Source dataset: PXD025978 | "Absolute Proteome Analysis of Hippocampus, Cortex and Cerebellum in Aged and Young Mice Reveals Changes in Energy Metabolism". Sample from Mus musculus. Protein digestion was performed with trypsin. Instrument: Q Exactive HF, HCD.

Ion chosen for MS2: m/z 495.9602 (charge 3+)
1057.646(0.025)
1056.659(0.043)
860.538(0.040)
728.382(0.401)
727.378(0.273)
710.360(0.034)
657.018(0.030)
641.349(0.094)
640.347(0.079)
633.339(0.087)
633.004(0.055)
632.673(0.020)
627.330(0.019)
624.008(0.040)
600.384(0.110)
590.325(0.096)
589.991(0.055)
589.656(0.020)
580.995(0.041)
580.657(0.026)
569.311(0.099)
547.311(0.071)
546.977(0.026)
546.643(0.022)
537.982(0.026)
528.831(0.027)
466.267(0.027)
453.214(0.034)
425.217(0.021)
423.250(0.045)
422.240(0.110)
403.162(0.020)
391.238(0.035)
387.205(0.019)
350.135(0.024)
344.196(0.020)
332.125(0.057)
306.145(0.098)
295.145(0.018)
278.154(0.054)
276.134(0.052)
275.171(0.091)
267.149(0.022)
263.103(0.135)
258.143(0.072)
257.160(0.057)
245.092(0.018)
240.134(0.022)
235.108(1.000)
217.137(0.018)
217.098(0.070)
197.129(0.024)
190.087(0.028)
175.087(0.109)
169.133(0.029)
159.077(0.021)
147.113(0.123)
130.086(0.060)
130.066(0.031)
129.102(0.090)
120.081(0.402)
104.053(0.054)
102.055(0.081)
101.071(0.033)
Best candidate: MAGAVPVFIPLRSK, 40%
Observed mass: 1484.859 Da
Identified fragments:
imm. M 104.053
imm. F 120.081
y1-H2O 129.102
y1-NH3 130.086
y1 147.113
y9++ 528.831
y5 600.384
y7 860.538
y9 1056.659